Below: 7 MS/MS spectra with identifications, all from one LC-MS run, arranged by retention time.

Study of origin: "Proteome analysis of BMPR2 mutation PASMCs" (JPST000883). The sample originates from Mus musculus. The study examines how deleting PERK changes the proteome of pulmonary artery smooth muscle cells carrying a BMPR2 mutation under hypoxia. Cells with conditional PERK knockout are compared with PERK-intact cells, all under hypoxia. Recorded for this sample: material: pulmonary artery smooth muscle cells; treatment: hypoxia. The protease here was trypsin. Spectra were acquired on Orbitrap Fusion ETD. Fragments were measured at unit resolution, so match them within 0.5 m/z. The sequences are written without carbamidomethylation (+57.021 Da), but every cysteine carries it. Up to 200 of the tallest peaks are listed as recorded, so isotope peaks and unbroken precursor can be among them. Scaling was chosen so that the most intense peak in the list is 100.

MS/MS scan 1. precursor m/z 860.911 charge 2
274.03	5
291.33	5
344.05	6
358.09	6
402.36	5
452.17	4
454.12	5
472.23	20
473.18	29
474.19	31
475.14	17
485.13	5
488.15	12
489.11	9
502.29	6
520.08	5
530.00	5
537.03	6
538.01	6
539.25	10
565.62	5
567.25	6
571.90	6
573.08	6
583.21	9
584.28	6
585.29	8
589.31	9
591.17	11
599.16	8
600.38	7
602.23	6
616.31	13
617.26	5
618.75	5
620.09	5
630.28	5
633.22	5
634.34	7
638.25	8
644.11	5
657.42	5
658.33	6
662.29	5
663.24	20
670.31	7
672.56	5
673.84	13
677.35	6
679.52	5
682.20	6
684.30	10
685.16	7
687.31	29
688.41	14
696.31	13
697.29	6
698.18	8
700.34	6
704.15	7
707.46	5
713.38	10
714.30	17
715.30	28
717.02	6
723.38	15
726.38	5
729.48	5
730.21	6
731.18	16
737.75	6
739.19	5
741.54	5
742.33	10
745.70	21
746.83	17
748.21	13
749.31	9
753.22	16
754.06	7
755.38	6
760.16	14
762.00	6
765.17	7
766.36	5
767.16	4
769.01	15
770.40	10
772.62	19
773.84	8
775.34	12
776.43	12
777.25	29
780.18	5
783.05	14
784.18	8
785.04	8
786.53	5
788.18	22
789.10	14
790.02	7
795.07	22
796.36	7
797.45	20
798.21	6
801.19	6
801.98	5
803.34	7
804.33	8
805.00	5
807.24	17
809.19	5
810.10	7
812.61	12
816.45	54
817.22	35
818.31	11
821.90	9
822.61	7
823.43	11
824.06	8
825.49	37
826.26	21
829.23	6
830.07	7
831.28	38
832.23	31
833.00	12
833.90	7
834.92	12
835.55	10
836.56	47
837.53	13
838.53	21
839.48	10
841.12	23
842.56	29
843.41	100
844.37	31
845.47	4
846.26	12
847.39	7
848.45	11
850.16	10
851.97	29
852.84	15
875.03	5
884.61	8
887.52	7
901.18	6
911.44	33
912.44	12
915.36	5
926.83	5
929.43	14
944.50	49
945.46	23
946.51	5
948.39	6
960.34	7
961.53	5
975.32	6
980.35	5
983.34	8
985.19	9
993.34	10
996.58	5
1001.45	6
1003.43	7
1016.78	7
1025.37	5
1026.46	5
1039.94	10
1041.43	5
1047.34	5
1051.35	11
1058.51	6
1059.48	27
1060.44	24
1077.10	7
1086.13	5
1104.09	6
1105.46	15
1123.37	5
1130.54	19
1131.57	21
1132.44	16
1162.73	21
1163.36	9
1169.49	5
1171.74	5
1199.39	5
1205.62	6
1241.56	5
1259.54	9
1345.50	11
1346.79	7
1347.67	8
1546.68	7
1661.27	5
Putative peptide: SGSGSSQADQEAKELAR (almost certain, 99%)
Formula: C67H113N23O30; Monoisotopic mass: 1719.8024 Da; Backbone bonds with an ion: 8 of 16; Protein's organism: Mus musculus
Fragment annotation:
y_4: 488.15
y_5: 616.31
y_6: 687.31
y_7: 816.45
y_8: 944.50
y_9: 1059.48
y_10: 1130.54
b_7: 591.17
b_8: 662.29
b_9: 777.25
b_12: 1105.46
b_16: 1546.68
y_6-NH3: 670.31
y_11-NH3: 1241.56
b_5-H2O: 358.09
b_14-NH3 or y_12: 1345.50
prec-H2O²⁺: 851.97
y_5 M+1: 617.26
y_6 M+1: 688.41
y_8 M+1: 945.46

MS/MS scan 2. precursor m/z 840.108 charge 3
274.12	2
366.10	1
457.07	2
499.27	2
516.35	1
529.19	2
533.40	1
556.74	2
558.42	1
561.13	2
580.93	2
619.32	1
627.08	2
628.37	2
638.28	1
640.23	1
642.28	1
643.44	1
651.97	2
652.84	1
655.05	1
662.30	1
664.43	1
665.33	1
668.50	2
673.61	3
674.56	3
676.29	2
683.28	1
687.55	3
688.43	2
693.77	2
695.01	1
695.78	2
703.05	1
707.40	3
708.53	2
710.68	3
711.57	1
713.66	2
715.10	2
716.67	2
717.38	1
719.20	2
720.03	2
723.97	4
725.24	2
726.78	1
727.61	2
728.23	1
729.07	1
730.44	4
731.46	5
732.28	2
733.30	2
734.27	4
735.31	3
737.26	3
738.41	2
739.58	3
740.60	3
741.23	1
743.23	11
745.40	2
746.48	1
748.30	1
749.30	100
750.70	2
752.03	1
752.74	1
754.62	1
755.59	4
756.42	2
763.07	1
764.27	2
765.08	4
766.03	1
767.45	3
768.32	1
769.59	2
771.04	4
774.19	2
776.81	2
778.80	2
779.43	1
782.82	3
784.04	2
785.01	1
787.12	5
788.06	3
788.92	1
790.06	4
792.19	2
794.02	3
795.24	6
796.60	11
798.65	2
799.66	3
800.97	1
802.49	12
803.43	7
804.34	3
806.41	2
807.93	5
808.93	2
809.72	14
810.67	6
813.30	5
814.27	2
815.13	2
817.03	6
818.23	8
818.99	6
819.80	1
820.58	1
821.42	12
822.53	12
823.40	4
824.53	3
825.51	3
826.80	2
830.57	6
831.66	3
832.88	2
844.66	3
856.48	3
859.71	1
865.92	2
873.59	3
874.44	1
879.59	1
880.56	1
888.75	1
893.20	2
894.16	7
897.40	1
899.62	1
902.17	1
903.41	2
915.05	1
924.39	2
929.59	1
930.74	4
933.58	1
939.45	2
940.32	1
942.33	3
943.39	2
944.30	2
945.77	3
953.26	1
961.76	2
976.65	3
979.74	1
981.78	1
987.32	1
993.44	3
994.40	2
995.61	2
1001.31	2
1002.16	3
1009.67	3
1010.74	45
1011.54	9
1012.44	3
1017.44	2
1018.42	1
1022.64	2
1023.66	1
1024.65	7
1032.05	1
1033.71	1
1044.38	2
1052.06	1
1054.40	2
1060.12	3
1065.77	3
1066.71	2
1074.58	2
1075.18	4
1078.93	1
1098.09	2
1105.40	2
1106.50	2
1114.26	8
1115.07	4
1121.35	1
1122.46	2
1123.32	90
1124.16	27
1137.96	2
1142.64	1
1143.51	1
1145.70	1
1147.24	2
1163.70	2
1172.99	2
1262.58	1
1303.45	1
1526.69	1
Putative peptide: ICPQPEEHRIQHHTLLASPVR (highly likely, 90%)
Formula: C109H176N36O31S; Monoisotopic mass: 2517.3023 Da; Backbone bonds with an ion: 4 of 20; Protein's organism: Bos taurus
Fragment annotation:
y_8: 856.48
y_9: 993.44
y_17²⁺: 1010.74
y_20³⁺: 802.49
y_20-H2O³⁺: 796.60
y_19-H2O³⁺ or b_19-H2O³⁺: 743.23
y_19³⁺ or b_19³⁺: 749.30
b_19-H2O²⁺ or y_19-H2O²⁺: 1114.26
y_19²⁺ or b_19²⁺: 1123.32
y_9 M+1: 994.40

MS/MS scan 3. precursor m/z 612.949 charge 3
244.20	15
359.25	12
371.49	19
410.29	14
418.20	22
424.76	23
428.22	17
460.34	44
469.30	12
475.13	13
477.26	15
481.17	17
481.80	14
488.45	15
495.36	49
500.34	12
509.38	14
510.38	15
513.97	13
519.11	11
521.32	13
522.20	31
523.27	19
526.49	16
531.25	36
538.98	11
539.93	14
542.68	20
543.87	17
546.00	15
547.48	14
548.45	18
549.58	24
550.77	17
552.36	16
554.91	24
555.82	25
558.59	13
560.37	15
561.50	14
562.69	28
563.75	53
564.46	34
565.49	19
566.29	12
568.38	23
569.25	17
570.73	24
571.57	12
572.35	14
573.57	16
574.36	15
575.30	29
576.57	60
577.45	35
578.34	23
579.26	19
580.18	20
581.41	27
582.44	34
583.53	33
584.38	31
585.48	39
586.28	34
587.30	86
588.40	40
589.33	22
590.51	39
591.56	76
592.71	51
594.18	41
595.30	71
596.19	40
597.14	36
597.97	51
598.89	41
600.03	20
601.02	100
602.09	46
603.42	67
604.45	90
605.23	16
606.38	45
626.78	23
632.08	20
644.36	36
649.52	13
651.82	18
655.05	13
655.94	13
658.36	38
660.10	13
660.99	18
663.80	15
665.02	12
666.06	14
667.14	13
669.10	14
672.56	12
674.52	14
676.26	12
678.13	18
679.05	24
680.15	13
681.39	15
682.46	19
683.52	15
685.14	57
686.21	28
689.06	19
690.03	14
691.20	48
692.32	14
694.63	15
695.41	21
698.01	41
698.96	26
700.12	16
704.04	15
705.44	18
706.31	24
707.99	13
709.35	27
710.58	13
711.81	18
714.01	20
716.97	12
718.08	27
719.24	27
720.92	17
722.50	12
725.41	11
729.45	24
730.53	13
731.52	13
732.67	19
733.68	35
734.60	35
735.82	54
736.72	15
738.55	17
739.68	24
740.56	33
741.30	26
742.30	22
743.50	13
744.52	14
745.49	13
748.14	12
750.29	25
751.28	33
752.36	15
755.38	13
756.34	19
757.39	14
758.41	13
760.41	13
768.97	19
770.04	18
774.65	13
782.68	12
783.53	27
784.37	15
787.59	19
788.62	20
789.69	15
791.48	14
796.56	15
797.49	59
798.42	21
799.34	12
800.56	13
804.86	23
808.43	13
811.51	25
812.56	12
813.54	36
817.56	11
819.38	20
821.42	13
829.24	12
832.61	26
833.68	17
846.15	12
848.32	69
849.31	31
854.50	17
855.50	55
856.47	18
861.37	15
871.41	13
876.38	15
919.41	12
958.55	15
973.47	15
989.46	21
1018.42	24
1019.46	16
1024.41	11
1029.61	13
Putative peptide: KCECQIGLYYYDPK (highly likely, 90%)
Formula: C82H121N19O25S2; Monoisotopic mass: 1835.8222 Da; Backbone bonds with an ion: 9 of 13; Protein's organism: Mus musculus
Fragment annotation:
y_2: 244.20
y_3: 359.25
y_4: 522.20
y_5: 685.14
y_6: 848.32
y_8: 1018.42
b_3: 418.20
b_5: 706.31
b_6: 819.38
b_7: 876.38
b_8: 989.46
b_8²⁺: 495.36
b_10²⁺: 658.36
b_12²⁺: 797.49
y_5 M+1: 686.21
y_6 M+1: 849.31
y_8 M+1: 1019.46

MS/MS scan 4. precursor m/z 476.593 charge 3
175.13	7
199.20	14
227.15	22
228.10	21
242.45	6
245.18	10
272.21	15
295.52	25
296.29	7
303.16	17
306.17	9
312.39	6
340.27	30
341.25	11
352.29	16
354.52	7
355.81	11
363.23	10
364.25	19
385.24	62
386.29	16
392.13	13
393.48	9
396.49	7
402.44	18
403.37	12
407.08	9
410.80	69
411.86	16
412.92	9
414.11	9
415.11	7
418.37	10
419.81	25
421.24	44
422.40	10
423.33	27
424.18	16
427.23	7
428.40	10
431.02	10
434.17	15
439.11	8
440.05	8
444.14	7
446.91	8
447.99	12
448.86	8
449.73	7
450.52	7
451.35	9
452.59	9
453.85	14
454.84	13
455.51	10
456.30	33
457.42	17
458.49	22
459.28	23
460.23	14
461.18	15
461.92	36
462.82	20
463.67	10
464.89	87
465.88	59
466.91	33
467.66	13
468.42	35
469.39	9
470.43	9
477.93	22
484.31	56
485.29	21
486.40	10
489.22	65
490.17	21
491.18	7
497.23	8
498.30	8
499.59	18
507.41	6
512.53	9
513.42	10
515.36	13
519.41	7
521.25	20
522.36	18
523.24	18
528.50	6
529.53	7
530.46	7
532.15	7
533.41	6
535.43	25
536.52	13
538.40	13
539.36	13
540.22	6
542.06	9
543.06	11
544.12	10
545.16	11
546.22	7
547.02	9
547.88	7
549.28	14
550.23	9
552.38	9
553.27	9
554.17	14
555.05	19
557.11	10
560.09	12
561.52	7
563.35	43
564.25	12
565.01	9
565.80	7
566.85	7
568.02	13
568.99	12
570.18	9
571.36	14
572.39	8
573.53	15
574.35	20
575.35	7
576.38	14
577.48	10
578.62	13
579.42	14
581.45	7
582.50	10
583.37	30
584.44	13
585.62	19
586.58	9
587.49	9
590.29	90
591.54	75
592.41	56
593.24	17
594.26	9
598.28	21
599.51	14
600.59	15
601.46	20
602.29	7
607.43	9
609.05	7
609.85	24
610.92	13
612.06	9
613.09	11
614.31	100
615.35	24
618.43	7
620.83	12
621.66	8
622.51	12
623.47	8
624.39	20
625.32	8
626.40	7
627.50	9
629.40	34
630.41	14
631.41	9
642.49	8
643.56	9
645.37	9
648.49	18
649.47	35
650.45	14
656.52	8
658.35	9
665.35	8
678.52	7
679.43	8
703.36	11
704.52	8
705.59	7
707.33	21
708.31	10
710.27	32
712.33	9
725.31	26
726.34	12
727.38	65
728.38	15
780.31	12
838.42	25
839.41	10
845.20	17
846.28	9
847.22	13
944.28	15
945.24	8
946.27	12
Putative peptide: LNIDPATITWQR (almost certain, 99%)
Formula: C64H102N18O19; Monoisotopic mass: 1426.7569 Da; Backbone bonds with an ion: 8 of 11; Protein's organism: Mus musculus
Fragment annotation:
y_1: 175.13
y_2: 303.16
y_3: 489.22
y_4: 590.29
y_5: 703.36
b_4: 456.30
b_5: 553.27
b_6: 624.39
b_7: 725.31
b_8: 838.42
b_10²⁺: 563.35
b_11²⁺: 627.50
b_8-H2O²⁺: 410.80
y_3 M+1: 490.17
b_6 M+1: 625.32
b_7 M+1: 726.34
b_8 M+1: 839.41

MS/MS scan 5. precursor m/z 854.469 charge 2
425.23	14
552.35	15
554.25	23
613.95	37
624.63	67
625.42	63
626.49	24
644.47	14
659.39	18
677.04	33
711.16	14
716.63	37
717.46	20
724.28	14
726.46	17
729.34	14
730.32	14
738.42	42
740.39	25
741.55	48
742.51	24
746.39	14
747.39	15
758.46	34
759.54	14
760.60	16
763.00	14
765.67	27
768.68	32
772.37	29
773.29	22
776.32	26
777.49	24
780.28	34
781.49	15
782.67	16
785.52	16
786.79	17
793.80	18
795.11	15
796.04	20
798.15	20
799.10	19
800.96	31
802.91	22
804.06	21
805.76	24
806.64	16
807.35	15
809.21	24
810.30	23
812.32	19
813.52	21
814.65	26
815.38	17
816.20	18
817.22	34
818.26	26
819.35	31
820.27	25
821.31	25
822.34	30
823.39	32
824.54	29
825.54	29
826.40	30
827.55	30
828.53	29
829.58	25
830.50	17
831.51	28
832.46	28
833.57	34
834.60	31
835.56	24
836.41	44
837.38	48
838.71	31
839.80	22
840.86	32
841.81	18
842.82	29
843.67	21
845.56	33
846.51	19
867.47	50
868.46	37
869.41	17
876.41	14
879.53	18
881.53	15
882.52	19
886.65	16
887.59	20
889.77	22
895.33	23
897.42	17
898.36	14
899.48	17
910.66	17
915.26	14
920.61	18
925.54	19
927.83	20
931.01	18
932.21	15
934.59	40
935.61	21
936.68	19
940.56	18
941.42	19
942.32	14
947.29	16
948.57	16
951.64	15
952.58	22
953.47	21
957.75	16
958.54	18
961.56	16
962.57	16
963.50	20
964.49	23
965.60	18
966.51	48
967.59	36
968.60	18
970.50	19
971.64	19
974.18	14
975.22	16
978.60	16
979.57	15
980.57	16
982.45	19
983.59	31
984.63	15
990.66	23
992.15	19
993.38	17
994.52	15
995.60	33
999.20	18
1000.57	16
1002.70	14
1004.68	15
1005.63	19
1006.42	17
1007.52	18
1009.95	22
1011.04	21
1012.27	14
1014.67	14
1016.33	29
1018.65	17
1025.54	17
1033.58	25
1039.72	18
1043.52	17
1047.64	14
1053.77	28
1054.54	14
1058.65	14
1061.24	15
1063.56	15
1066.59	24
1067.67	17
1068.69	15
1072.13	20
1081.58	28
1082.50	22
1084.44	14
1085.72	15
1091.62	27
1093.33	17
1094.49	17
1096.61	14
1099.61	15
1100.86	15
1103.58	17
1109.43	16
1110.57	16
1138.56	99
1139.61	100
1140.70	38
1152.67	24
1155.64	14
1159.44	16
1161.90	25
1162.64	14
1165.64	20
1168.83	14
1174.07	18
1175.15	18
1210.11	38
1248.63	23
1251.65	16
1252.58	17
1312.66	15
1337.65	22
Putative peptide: LLETLGDVEIAELHR (almost certain, 99%)
Formula: C75H126N20O25; Monoisotopic mass: 1706.9203 Da; Backbone bonds with an ion: 10 of 14; Protein's organism: Mus musculus
Fragment annotation:
y_3: 425.23
y_4: 554.25
y_6: 738.42
y_7: 867.47
y_8: 966.51
y_9: 1081.58
y_10: 1138.56
y_11: 1251.65
y_12²⁺: 677.04
y_13²⁺: 741.55
b_9: 970.50
b_5-H2O: 552.35
prec-H2O²⁺: 845.56
y_8 M+1: 967.59
y_9 M+1: 1082.50

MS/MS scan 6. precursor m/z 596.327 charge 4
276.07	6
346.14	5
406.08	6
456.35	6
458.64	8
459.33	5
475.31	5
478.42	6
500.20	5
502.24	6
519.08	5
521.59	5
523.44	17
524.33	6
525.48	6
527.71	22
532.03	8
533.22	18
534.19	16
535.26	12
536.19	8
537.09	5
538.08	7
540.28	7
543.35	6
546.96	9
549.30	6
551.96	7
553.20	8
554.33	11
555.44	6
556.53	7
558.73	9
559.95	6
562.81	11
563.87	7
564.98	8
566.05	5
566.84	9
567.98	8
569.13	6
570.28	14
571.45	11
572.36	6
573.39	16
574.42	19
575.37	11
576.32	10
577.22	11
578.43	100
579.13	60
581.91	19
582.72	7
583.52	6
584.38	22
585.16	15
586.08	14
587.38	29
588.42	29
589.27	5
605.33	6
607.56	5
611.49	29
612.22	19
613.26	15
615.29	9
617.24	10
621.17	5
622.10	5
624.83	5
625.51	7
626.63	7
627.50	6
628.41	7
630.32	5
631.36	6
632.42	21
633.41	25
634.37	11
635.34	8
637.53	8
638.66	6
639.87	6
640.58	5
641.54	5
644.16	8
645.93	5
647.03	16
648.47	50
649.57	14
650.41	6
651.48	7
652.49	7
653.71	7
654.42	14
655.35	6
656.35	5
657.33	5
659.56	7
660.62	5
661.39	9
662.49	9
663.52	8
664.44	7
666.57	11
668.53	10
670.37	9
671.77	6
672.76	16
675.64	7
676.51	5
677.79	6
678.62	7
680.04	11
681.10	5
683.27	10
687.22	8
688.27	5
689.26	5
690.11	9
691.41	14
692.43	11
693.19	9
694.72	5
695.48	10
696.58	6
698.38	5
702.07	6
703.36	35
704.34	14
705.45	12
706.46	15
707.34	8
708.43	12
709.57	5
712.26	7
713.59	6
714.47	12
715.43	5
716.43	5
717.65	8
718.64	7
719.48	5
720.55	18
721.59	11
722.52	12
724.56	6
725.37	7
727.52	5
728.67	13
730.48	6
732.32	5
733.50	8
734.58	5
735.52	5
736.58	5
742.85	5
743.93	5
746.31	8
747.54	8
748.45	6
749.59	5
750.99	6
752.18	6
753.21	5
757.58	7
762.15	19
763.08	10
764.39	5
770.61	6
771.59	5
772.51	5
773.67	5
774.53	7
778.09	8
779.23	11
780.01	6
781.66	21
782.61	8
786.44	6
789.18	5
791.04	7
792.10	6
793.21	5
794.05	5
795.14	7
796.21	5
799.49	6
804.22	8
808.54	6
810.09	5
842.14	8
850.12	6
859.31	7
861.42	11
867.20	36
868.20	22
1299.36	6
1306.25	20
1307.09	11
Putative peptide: QFFQVPLNIPKDFFGETVKK (almost certain, 99%)
Formula: C115H172N26O29; Monoisotopic mass: 2381.2784 Da; Backbone bonds with an ion: 9 of 19; Protein's organism: Mus musculus
Fragment annotation:
y_4: 475.31
y_6: 661.39
y_7: 808.54
y_11²⁺: 648.47
y_13²⁺: 762.15
y_15²⁺: 867.20
y_15³⁺: 578.43
y_18³⁺: 703.36
b_6: 747.54
b_12²⁺: 714.47
b_14²⁺: 861.42
y_5-NH3: 587.38
b_4-H2O: 533.22
b_5-H2O: 632.42

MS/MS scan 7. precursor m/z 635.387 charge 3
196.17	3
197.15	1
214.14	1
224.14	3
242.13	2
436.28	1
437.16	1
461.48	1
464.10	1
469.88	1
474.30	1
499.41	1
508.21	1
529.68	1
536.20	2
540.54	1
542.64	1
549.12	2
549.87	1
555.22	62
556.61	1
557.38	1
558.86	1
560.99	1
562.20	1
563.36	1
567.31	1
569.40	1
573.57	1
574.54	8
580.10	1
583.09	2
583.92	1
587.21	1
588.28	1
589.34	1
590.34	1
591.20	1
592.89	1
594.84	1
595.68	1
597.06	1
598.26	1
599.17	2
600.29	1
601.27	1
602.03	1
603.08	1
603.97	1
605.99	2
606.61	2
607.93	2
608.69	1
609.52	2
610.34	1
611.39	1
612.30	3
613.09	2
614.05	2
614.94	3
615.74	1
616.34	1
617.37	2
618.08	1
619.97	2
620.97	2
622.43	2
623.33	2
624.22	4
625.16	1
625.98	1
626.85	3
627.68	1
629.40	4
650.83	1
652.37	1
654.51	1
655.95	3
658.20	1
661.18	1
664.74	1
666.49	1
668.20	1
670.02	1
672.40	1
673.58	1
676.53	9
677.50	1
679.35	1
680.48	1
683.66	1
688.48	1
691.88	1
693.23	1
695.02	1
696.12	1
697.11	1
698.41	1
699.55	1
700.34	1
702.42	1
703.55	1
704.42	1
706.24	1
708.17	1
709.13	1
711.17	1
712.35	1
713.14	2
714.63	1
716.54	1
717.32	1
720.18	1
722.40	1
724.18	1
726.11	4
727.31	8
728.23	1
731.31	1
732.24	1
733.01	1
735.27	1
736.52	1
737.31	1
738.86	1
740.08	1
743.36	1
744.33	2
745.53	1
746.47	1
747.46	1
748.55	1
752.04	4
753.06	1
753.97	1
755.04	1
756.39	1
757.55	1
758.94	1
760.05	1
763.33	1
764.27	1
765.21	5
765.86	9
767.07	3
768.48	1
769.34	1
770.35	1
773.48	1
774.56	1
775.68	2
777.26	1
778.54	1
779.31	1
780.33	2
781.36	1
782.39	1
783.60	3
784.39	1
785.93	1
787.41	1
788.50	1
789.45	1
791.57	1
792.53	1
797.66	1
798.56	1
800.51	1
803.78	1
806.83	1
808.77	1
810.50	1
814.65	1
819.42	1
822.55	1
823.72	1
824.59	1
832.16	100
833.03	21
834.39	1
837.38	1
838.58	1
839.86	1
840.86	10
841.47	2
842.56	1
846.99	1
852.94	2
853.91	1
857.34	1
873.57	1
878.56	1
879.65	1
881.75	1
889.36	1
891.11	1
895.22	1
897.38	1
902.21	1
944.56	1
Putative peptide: QLPDVQLLAQQLLLRR (highly likely, 90%)
Formula: C85H150N26O23; Monoisotopic mass: 1903.1367 Da; Backbone bonds with an ion: 5 of 15; Protein's organism: Mus musculus
Fragment annotation:
y_10²⁺: 612.30
y_11²⁺: 676.53
y_12²⁺: 726.11
y_13²⁺: 783.60
y_14²⁺: 832.16
y_14³⁺: 555.22
b_2-H2O: 224.14
prec-H2O³⁺: 629.40